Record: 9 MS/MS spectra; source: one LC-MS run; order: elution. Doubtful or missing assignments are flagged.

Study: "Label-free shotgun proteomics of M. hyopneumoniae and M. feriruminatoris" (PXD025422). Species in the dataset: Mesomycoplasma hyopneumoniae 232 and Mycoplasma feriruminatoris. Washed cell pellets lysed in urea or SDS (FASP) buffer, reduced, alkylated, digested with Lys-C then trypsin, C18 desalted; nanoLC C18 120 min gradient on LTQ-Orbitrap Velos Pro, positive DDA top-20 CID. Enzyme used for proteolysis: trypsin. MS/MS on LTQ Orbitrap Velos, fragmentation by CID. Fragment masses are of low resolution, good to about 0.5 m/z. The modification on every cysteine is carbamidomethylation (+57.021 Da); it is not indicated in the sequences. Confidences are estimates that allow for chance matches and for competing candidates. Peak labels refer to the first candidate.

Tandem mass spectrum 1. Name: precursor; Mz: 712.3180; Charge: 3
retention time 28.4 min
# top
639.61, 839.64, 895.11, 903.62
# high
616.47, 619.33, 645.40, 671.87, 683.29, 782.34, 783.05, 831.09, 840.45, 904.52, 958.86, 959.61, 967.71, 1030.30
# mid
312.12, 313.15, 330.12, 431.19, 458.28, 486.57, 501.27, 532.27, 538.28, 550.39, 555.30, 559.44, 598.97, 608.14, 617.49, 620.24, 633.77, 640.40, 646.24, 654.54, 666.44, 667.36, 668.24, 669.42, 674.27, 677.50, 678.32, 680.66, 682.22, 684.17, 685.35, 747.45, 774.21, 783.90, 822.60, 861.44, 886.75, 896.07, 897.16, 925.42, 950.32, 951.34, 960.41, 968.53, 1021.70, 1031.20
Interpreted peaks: 839.64 y14^2 | 903.62 y15^2 | 782.34 y13^2 | 967.71 y16^2 | 645.40 y16^3 | 616.47 y10^2 | 619.33 y5 | 532.27 y4 | 550.39 y9-H2O^2 | 559.44 y9^2 | 313.15 b3-NH3 | 861.44 y7 | 555.30 b5-NH3 | 747.45 y6 | 620.24 y5 13C | 330.12 b3
Likeliest peptide: SNQQNFGQNQQNQSGYHR
Probability: 99%
Also possible: none
Formula: C86H127N33O32 | Matched intensity: 37% | Cleavages seen: 10 of 17 | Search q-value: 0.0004 | Precursor neutral mass: 2133.932 Da

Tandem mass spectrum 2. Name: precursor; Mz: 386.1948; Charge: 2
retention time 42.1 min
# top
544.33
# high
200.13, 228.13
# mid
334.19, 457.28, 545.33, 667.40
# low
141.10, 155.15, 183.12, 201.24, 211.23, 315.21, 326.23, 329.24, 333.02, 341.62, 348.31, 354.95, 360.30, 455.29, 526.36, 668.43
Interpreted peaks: 544.33 y5 | 200.13 a2 | 228.13 b2 | 545.33 y5 13C | 457.28 y4 | 341.62 b6^2 | 326.23 y3 | 315.21 b3
Likeliest peptide: NISMHVA
Probability: 99%
Also possible: none
Formula: C32H54N10O10S | Matched intensity: 84% | Cleavages seen: 4 of 6 | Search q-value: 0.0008 | Precursor neutral mass: 770.375 Da

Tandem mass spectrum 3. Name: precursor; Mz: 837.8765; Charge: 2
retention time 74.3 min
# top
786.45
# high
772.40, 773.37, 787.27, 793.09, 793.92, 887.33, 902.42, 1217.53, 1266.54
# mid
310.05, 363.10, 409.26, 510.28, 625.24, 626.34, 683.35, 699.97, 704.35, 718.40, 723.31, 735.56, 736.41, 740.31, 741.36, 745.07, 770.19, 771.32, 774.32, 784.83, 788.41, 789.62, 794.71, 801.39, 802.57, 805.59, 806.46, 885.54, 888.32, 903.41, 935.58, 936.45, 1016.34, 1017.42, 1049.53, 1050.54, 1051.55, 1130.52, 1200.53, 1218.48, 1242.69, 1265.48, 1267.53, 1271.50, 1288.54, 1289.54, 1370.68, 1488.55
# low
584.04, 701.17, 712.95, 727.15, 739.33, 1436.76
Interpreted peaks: 887.33 y7 | 1217.53 y10 | 1050.54 b10 | 1218.48 y10 13C | 1288.54 y11 | 1130.52 y9 | 1016.34 y8 | 740.31 y6 | 745.07 y13^2 | 1289.54 y11 13C | 935.58 b9 | 888.32 y7 13C | 625.24 y5 | 363.10 y3 | 788.41 b8 | 1017.42 y8 13C | 1271.50 y11-NH3 | 510.28 y4 | 1051.55 b10 13C | 1200.53 y10-NH3 | 741.36 y6 13C | 723.31 y6-NH3 | 626.34 y5 13C | 1488.55 y13
Likeliest peptide: SVSLASNEFDDFSEK
Probability: 99%
Also possible: none
Formula: C72H107N17O29 | Matched intensity: 33% | Cleavages seen: 10 of 14 | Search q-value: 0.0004 | Precursor neutral mass: 1673.738 Da

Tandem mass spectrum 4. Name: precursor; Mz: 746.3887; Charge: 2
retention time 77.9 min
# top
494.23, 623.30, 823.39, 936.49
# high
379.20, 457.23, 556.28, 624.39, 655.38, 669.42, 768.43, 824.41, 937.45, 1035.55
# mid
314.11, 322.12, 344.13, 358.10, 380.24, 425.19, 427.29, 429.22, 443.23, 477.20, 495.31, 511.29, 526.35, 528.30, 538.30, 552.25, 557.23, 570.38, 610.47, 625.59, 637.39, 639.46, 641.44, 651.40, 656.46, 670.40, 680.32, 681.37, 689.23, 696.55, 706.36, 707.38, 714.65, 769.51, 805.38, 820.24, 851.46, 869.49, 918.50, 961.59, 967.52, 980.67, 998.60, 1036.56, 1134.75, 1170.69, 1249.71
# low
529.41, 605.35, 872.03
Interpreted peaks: 936.49 y8 | 823.39 y7 | 623.30 y5 | 494.23 y4 | 379.20 y3 | 669.42 b6 | 556.28 b5 | 1035.55 y9 | 937.45 y8 13C | 824.41 y7 13C | 768.43 b7 | 457.23 b4 | 624.39 y5 13C | 1036.56 y9 13C | 358.10 b3 | 495.31 y4 13C | 851.46 b8-H2O | 1249.71 y11 | 869.49 b8 | 429.22 a4 | 670.40 b6 13C | 528.30 a5 | 769.51 b7 13C | 557.23 b5 13C | 538.30 b5-H2O | 918.50 y8-H2O | 706.36 y6-H2O | 998.60 b9 | 651.40 b6-H2O | 641.44 a6 | 805.38 y7-H2O | 980.67 b9-H2O | 322.12 y2 | 477.20 y4-NH3 | 1134.75 y10 | 1170.69 b11 | 380.24 y3 13C | 605.35 y5-H2O
Likeliest peptide: IEDVVLVTEN(deam)GFR
Probability: 95%
Also possible: none
Formula: C66H106N16O23 | Matched intensity: 82% | Cleavages seen: 10 of 12 | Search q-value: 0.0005 | Precursor neutral mass: 1490.763 Da

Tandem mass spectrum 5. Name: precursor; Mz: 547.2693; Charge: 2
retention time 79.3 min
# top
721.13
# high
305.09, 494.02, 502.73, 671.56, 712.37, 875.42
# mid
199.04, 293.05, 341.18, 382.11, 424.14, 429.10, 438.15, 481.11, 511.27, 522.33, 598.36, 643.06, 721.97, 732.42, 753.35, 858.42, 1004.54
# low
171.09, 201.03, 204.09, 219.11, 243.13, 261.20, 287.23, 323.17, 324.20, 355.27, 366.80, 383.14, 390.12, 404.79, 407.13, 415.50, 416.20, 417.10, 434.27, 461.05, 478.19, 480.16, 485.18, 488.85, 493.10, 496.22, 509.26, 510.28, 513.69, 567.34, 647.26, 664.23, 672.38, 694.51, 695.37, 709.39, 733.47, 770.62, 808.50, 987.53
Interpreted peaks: 712.37 b6 | 875.42 b7 | 598.36 b5 | 382.11 y3 | 753.35 y6 | 341.18 b3 | 1004.54 b8 | 858.42 b7-NH3 | 201.03 y2-H2O | 496.22 y4 | 478.19 y4-H2O | 567.34 y5 | 323.17 b3-H2O | 510.28 b4-NH3 | 695.37 b6-NH3 | 383.14 y3 13C | 509.26 b4-H2O | 987.53 b8-NH3 | 219.11 y2
Likeliest peptide: QVIWANYEA
Probability: 99%
Also possible: none
Formula: C51H72N12O15 | Matched intensity: 24% | Cleavages seen: 6 of 8 | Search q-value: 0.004 | Precursor neutral mass: 1092.524 Da

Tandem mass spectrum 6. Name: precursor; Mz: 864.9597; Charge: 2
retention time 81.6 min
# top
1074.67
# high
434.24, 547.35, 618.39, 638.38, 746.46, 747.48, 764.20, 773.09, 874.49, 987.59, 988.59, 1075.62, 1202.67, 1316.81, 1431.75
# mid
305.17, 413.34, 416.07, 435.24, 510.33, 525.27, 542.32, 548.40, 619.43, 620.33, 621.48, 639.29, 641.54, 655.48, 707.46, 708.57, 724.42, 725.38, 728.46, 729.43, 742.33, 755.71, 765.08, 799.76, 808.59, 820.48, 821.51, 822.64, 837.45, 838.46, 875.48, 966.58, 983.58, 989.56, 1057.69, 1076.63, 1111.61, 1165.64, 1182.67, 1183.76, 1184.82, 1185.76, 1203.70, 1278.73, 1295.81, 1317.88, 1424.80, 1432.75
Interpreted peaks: 1074.67 y10 | 1075.62 y10 13C | 746.46 y7 | 618.39 y6 | 874.49 y8 | 987.59 y9 | 773.09 y14^2 | 434.24 y4 | 547.35 y5 | 988.59 y9 13C | 1316.81 y12 | 1202.67 y11 | 747.48 y7 13C | 638.38 b6-NH3 | 1431.75 y13 | 305.17 y3 | 707.46 y13-H2O^2 | 1295.81 b12 | 1317.88 y12 13C | 875.48 y8 13C | 1203.70 y11 13C | 725.38 b7-NH3 | 1111.61 b10 | 1182.67 b11 | 729.43 y7-NH3 | 742.33 b7 | 1424.80 b13 | 655.48 b6 | 728.46 y7-H2O | 808.59 y15^2 | 983.58 b9 | 435.24 y4 13C | 724.42 b7-H2O | 1432.75 y13 13C | 619.43 y6 13C | 548.40 y5 13C | 1278.73 b12-NH3 | 838.46 b8-NH3 | 1165.64 b11-NH3 | 413.34 b4 | 837.45 b8-H2O | 639.29 b6-NH3 13C | 966.58 b9-NH3 | 510.33 b5-NH3 | 1183.76 b11 13C
Likeliest peptide: IALDNQSIQQAIESAK
Probability: 99%
Also possible: none
Formula: C73H125N21O27 | Matched intensity: 81% | Cleavages seen: 13 of 15 | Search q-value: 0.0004 | Precursor neutral mass: 1727.905 Da

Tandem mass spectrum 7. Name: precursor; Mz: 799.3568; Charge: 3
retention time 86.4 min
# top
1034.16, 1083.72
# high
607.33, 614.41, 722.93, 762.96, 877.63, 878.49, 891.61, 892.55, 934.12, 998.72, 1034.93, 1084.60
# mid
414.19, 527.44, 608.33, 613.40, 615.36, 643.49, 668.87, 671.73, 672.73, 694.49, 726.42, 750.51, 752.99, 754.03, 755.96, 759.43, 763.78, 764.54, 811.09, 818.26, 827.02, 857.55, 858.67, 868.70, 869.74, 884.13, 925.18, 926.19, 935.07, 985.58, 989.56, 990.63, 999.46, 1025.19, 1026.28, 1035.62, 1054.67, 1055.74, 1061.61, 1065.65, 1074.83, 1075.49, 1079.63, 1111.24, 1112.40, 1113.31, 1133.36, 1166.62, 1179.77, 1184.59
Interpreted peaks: 1083.72 y19^2 | 1034.16 y18^2 | 877.63 y15^2 | 762.96 y13^2 | 998.72 y17^2 | 934.12 y16^2 | 614.41 y6 | 607.33 b11^2 | 891.61 y8 | 527.44 y5 | 671.73 b12^2 | 615.36 y6 13C | 1025.19 y18-H2O^2 | 1133.36 y20^2 | 989.56 y17-H2O^2 | 827.02 y14^2 | 1054.67 y9 | 726.42 b7-H2O | 643.49 b6 | 668.87 y11^2 | 759.43 y7-H2O
Likeliest peptide: MVVAEITQGMDEYNYSGPVVR with a calcium ion in place of two protons (+37.947 Da); the site is not settled
Probability: 90%
Also possible: none
Precursor neutral mass: 2395.049 Da

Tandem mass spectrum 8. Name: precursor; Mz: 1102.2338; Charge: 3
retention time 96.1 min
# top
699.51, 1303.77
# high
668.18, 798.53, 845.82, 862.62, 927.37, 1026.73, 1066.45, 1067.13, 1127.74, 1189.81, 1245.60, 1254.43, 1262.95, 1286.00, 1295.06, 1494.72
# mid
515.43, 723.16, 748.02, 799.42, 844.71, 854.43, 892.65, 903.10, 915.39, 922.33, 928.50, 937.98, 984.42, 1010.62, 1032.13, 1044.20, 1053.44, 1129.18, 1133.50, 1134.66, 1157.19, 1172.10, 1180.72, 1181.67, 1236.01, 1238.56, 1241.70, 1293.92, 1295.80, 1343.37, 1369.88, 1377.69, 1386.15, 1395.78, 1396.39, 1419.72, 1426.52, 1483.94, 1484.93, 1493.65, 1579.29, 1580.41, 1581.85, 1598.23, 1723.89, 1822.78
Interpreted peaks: 1303.77 b24^2 | 699.51 y7 | 798.53 y8 | 1254.43 b23^2 | 1189.81 b22^2 | 1494.72 b28^2 | 1026.73 y10 | 1127.74 y11 | 1395.78 b26^2 | 515.43 y5 | 1180.72 b11 or b22-H2O^2 | 984.42 b9 | 1369.88 y13 | 1241.70 y12 | 1343.37 b25-H2O^2 | 854.43 b16^2
Likeliest peptide: SGNDIHVNM(ox)PVSIIDVIN(deam)QNTVEVPSPTGLK
Probability: 75%
Also possible: SGNDIHVNM(ox)PVSIIDVINQ(deam)NTVEVPSPTGLK (prob. 10%); SGNDIHVNM(ox)PVSIIDVINQN(deam)TVEVPSPTGLK (prob. 5%)
These differ only in where the modification sits.
Precursor neutral mass: 3303.680 Da

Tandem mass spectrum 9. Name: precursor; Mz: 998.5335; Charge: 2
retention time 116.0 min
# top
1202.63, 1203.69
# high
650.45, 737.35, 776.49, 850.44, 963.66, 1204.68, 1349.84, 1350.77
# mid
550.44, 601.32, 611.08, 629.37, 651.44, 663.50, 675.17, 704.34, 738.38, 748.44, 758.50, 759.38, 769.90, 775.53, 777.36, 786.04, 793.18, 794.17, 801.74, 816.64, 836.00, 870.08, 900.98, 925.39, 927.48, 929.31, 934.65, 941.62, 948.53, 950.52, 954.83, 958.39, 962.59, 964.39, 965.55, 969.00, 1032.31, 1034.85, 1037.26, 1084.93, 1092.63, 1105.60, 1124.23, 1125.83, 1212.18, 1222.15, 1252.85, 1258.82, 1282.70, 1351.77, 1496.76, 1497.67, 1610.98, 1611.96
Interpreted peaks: 1202.63 y11 | 1203.69 y11 13C | 963.66 y8 | 1349.84 y12 | 650.45 y5 | 850.44 y7 | 1350.77 y12 13C | 737.35 y6 | 776.49 b7-NH3 | 629.37 b6-NH3 | 651.44 y5 13C | 1034.85 y9 | 1611.96 y14 13C | 941.62 y17^2 | 1258.82 b12 | 1610.98 y14 | 775.53 b7-H2O | 1496.76 y13 | 777.36 b7-NH3 13C | 1497.67 y13 13C | 738.38 y6 13C | 1105.60 y10
Likeliest peptide: IGLTNFFPAAILSPENYK isolated at M+1
Probability: 98%
Also possible: none
Formula: C95H143N21O26 | Matched intensity: 59% | Cleavages seen: 11 of 17 | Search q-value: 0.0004 | Precursor neutral mass: 1995.052 Da (M+1 peak)